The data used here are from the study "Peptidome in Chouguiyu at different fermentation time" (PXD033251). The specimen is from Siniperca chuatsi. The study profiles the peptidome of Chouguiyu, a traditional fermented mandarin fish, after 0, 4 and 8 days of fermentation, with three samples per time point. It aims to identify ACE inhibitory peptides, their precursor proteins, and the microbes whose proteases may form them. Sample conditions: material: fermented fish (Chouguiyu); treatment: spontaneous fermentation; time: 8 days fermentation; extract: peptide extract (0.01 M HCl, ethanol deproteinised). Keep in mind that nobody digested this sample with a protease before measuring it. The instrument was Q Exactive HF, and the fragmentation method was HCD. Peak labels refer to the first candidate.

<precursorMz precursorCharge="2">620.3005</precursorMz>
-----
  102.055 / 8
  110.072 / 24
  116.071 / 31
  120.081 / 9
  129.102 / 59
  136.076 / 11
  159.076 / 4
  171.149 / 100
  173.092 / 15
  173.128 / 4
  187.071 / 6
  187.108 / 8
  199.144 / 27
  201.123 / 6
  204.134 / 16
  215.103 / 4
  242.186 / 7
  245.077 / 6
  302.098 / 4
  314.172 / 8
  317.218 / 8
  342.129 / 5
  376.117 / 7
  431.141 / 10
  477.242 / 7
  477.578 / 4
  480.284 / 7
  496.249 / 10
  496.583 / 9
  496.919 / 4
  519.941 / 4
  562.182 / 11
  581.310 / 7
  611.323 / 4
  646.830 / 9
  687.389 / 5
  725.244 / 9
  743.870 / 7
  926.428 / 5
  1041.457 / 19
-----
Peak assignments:
204.134: y2+ +KG
317.218: y3+ +L
480.284: y4+ +Y
611.323: y5+ +M
926.428: y8+ +ADE
1041.457: y9+ +D
199.144: b2+ +VV
314.172: b3+ +D
187.108: y2-NH3+
171.149: a2+
159.076: internal DA-CO
187.071: internal DA
215.103: internal VD
242.186: internal LK
245.077: internal DE
302.098: internal DAD
376.117: internal DEM
431.141: internal DADE
102.055: immonium E
136.076: immonium Y
Top hit: VVDADEMYLKG
Probability correct: 99%
Calculated monoisotopic mass: 1238.5853 Da; Mass error: +0.9 ppm; Intensity explained: 53%; Backbone bonds with an ion: 6 of 10; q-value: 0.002; Residues the ladder does not order: A4-E6, K10-G11